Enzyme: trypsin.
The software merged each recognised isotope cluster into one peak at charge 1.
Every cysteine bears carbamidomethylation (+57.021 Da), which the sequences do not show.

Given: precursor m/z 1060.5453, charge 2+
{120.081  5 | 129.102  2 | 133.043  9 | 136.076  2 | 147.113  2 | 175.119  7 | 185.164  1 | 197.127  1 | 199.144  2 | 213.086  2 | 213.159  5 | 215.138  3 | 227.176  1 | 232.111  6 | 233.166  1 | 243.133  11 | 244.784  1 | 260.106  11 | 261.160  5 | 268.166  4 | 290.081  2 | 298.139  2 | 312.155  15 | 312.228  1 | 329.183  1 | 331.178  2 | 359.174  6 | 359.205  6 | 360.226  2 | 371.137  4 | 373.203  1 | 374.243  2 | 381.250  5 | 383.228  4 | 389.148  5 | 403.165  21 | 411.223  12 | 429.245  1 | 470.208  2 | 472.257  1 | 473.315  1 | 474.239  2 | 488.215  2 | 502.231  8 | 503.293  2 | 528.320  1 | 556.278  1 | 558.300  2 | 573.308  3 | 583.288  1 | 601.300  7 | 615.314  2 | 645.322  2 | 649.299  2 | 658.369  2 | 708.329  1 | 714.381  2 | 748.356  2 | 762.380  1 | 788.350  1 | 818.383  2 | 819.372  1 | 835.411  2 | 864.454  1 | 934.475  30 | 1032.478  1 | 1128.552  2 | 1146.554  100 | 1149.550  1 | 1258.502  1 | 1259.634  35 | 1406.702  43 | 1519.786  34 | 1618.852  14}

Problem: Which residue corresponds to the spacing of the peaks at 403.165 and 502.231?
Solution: The residue matching the gap of 99.066 is valine (V), residue mass 99.068.

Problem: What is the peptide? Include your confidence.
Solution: LECVVLFLPDVW(+3.99)SAQPSR - 0.90

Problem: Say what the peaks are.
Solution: 120.081 imm. F, 133.043 imm. C(cam), 175.119 y1+, 185.164 int(VL-CO), 199.144 int(VV), 213.086 int(PD), 213.159 int(VL), 215.138 a2+, 232.111 int(CV-CO), 233.166 int(LF-CO), 243.133 b2+, 260.106 int(CV), 261.160 int(LF), 290.081 int(EC), 312.155 int(PDV), 312.228 int(VVL), 359.174 int(CVV), 359.205 y3+, 360.226 int(VLF), 371.137 int(ECV-H2O), 374.243 int(LFL), 389.148 int(ECV), 403.165 b3+, 472.257 int(CVVL), 473.315 int(VLFL), 474.239 a4+, 488.215 int(ECVV), 502.231 b4+, 558.300 y5+, 573.308 a5+, 583.288 b5-H2O+, 601.300 b5+, 645.322 y6+, 714.381 b6+, 818.383 y7-NH3+, 835.411 y7+, 934.475 y8+, 1032.478 y9-NH3+, 1128.552 y10-H2O+, 1146.554 y10+, 1259.634 y11+, 1406.702 y12+, 1519.786 y13+, 1618.852 y14+